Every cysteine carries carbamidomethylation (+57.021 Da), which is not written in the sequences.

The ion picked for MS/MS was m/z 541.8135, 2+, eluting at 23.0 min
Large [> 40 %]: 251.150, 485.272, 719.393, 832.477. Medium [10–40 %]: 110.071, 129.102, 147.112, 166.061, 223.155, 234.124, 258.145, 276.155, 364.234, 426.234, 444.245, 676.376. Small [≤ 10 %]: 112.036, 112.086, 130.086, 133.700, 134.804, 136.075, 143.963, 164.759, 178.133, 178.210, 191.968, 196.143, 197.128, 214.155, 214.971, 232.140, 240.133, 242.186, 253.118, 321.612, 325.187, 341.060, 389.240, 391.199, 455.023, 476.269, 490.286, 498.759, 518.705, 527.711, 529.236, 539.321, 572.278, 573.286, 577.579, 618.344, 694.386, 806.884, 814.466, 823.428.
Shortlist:
  LHITQTIEK 99%
PTMs: none | Theoretical neutral mass: 1081.6132 Da | Matched intensity: 72% | Cleavages seen: 8 of 8 | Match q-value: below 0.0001 | Protein: Candidate alpha,alpha-trehalase Glycoside hydrolase family 37 (Fjoh_1262, A5FKH1) | Species: Flavobacterium johnsoniae
Interpreted peaks: y1 (147.112), y2 (276.155), y3 (389.240), y4 (490.286), y5 (618.344), y6 (719.393), y7 (832.477), y8++ (485.272), b2 (251.150), b3 (364.234), b6 (694.386), y1-H2O (129.102), y1-NH3 (130.086), y2-H2O (258.145), y7-H2O (814.466), y8-H2O++ (476.269), b6-H2O (676.376), a2 (223.155), int. ITQT (444.245), immonium H (110.071)

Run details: Source species: Flavobacterium johnsoniae UW101. Sample conditions: strain: UW101; extract: SDS-PAGE gel bands, trypsin digest. The digesting enzyme was trypsin. Data were collected on Orbitrap Fusion Lumos.